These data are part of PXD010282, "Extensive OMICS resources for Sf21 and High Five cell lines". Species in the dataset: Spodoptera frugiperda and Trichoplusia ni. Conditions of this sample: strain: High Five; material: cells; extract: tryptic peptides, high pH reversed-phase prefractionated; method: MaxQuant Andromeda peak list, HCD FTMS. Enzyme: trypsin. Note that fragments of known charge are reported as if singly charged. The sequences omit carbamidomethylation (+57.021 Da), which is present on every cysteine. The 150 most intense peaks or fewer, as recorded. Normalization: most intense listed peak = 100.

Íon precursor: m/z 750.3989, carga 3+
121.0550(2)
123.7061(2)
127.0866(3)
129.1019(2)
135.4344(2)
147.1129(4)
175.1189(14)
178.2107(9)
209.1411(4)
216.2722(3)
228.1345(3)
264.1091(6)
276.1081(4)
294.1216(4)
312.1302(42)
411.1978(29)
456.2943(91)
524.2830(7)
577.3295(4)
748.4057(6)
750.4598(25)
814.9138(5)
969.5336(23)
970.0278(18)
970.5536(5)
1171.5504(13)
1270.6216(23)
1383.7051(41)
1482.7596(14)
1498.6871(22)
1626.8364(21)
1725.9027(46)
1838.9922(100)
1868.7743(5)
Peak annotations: 175.1189 y1; 294.1216 b3-H2O; 312.1302 b3; 411.1978 b4; 456.2943 y4; 524.2830 b5; 748.4057 y14 2+; 969.5336 y18 2+; 970.0278 y18 2+ isotope; 1626.8364 y15; 1725.9027 y16; 1838.9922 y17
Possible identities:
1) SSHVIVMAATNRPNSIDPALR: 0.90
Chemical formula: C95H161N31O30S
Calculated mass: 2248.1746 Da
Share of listed intensity explained: 67%
Cleavages seen: 7 of 20
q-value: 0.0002
Measured neutral mass: 2248.175 Da
Residues the ladder does not order: S1-H3, A8-D17, P18-L20